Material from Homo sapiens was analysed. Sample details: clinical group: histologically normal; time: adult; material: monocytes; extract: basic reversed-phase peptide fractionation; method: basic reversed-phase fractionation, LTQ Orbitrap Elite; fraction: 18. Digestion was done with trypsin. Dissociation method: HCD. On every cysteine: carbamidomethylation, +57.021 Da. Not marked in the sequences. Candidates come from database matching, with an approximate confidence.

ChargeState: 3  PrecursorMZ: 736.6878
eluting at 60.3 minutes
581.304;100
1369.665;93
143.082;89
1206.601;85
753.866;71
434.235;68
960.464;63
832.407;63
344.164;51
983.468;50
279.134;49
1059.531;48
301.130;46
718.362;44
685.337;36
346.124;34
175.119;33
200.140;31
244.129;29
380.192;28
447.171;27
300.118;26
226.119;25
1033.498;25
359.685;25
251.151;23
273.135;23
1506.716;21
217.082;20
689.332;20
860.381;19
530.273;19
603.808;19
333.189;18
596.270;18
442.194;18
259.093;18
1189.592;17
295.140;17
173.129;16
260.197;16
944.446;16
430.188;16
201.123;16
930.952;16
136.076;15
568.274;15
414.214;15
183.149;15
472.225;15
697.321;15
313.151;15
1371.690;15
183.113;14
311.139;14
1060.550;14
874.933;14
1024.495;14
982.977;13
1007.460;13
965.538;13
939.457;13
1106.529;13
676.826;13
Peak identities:
- y1, 175.119
- y3, 333.189
- y4, 434.235
- y5, 581.304
- y6, 718.362
- y6 2+, 359.685
- y7, 832.407
- y8, 960.464
- y9, 1059.531
- y9 2+, 530.273
- y10, 1206.601
- y10 2+, 603.808
- y11, 1369.665
- y11 2+, 685.337
- y12, 1506.716
- y12 2+, 753.866
- y14 2+, 874.933
- y15 2+, 939.457
- y17 2+, 1033.498
- y17 3+, 689.332
- b1, 143.082
- b2, 244.129
- y8-NH3 2+, 472.225
- y11-NH3 2+, 676.826
- b2-H2O, 226.119
- b3-H2O, 313.151
- b4-H2O, 442.194
- SE internal, 217.082
- LH internal, 251.151
- EE internal, 259.093
- HY-CO internal, 273.135
- HY internal, 301.130
- YF internal, 311.139
- SEE internal, 346.124
- ELH internal, 380.192
- LHY internal, 414.214
- TSEE internal, 447.171
- immonium Y, 136.076
Candidate peptides: {"(carb)-VTSEELHYFVQNHFTSAR": "99%"}
PTMs: carbamylation on the N-terminus
Calculated monoisotopic mass: 2207.0396 Da
Precursor error: +0.9 ppm
Bond coverage: 15 of 17
Species: Homo sapiens
Precursor neutral mass: 2207.042 Da
Order not shown by the fragments: E5-L6, S16-A17